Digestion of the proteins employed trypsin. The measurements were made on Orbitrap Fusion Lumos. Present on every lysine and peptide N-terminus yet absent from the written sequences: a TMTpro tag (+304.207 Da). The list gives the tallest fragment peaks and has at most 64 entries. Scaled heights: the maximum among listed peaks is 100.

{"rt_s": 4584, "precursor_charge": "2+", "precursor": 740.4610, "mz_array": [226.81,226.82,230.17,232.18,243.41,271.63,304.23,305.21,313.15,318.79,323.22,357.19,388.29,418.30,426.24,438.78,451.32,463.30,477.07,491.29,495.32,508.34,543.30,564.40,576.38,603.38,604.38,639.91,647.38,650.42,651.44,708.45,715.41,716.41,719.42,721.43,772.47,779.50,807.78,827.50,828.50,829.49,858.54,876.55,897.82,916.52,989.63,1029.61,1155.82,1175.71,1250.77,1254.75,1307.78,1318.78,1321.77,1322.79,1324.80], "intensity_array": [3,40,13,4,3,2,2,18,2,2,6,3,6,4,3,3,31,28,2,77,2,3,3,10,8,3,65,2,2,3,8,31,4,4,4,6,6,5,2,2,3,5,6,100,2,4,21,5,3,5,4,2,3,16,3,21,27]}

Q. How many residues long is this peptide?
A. Length: 8 residues.

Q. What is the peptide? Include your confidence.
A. WLPAGSLK (0.99)

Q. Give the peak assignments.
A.
m/z 451.32: y1
m/z 564.40: y2
m/z 651.44: y3
m/z 708.45: y4
m/z 779.50: y5
m/z 876.55: y6
m/z 438.78: y6^2
m/z 989.63: y7
m/z 495.32: y7^2
m/z 491.29: b1
m/z 604.38: b2
m/z 772.47: b4
m/z 829.49: b5
m/z 916.52: b6
m/z 1029.61: b7
m/z 858.54: y6-H2O
m/z 463.30: a1
m/z 576.38: a2
m/z 313.15: int. PAGS
m/z 426.24: int. PAGSL
m/z 305.21: intact tag